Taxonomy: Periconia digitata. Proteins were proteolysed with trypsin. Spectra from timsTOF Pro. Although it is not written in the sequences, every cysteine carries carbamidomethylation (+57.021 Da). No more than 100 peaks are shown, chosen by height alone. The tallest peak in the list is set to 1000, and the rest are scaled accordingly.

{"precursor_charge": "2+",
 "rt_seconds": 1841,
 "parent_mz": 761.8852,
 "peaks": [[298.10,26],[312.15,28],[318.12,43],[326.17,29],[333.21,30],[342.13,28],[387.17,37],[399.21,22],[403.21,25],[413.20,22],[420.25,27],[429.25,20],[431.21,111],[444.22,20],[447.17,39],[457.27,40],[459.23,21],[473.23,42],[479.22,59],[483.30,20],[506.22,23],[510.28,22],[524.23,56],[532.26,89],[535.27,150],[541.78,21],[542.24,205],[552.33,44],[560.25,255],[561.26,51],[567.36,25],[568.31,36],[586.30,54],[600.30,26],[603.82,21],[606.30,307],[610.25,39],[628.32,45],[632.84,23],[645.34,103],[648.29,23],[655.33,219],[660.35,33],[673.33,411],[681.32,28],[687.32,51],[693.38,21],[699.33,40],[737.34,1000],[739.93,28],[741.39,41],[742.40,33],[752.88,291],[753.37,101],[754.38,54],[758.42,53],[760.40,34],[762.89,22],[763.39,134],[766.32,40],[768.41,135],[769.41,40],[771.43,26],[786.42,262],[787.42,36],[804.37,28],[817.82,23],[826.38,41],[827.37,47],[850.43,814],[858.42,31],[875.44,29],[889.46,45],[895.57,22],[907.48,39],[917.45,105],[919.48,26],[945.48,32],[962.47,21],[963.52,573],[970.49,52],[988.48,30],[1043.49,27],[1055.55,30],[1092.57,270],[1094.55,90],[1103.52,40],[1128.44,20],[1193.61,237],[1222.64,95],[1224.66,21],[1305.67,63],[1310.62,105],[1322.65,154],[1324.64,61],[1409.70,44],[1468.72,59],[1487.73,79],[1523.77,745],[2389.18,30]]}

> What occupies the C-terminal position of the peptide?
Lysine [K].

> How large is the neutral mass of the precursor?
With 1.00728 as the proton mass, (m/z − 1.00728) × 2 = 1521.756 Da.

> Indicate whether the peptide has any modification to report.
Modifications to report: none.

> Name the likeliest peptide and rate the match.
LSETELLMADSVSK
Confidence: confident

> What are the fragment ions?
737.34 -> y7, 850.43 -> y8, 963.52 -> y9, 673.33 -> b6, 606.30 -> y6, 752.88 -> precursor-H2O++, 1092.57 -> y10, 786.42 -> b7, 560.25 -> b5, 1193.61 -> y11, 655.33 -> b6-H2O, 542.24 -> b5-H2O, 1322.65 -> y12, 535.27 -> y5, 768.41 -> b7-H2O, 431.21 -> b4, 917.45 -> b8, 645.34 -> a6, 753.37 -> precursor-NH3++, 532.26 -> a5, 758.42 -> a7, 970.49 -> b9-H2O, 561.26 -> b5 13C, 889.46 -> a8, 1409.70 -> y13, 769.41 -> b7-H2O 13C, 1103.52 -> b10, 447.17 -> internal SETE, 787.42 -> b7 13C, 945.48 -> y9-H2O, 333.21 -> y3, 988.48 -> b9, 312.15 -> b3-H2O, 420.25 -> y4, 413.20 -> b4-H2O, 429.25 -> internal LLMA

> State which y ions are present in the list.
y3, y4, y5, y6, y7, y8, y9, y10, y11, y12 and y13.

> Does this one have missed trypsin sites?
No site was missed.